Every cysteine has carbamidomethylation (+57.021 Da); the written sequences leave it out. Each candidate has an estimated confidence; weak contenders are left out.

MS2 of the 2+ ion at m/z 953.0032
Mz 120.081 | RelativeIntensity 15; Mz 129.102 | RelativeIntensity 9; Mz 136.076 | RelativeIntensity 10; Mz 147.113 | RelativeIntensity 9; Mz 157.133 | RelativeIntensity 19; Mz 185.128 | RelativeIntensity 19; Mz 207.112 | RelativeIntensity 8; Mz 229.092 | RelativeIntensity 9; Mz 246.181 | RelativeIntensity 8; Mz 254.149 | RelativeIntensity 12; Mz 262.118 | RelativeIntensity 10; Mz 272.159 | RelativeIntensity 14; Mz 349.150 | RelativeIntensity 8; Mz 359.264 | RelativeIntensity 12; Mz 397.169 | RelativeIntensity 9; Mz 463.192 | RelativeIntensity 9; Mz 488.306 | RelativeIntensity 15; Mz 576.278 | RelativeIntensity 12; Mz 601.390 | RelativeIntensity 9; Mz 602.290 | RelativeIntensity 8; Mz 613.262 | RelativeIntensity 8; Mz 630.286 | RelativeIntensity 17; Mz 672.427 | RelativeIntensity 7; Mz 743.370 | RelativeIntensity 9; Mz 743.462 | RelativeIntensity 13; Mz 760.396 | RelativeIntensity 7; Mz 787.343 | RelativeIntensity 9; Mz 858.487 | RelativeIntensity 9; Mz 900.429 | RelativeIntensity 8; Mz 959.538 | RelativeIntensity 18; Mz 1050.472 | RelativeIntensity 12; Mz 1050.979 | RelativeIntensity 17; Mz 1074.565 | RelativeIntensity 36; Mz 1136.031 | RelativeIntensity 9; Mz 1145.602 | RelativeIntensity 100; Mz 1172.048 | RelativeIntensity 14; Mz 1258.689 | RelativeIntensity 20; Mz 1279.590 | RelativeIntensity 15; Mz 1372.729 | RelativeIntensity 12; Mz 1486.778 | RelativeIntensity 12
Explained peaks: {"y1+ +K": 147.113, "y2+ +V": 246.181, "y3+ +L": 359.264, "y4+ +E": 488.306, "y5+ +L": 601.390, "y6+ +A": 672.427, "y7+ +A": 743.462, "y8+ +D": 858.487, "y9+ +T": 959.538, "y10+ +D": 1074.565, "y11+ +A": 1145.602, "y12+ +I": 1258.689, "y13+ +N": 1372.729, "y14+ +N": 1486.778, "b2+ +AL": 185.128, "b3+ +S": 272.159, "b7+": 760.396, "y1-H2O+": 129.102, "b3-H2O+": 254.149, "b6-NH3+": 630.286, "b7-NH3+": 743.370, "a2+": 157.133, "int NN": 229.092, "int FN": 262.118, "int SFN": 349.150, "int SFNN": 463.192, "immonium F": 120.081}
Sequences that fit:
1. ALSFNNIADTDAALELVK: 99%
Elemental formula: C84H137N21O29
Mass error: +1.4 ppm
Intensity explained: 76%
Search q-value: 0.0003
Observed mass: 1903.992 Da
Order not shown by the fragments: A1-L2

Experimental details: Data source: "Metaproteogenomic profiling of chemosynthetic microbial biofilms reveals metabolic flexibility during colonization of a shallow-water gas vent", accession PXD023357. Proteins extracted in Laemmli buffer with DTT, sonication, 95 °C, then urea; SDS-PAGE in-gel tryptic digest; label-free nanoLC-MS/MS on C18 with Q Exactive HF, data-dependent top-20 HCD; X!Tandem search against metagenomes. Protein cleavage by trypsin.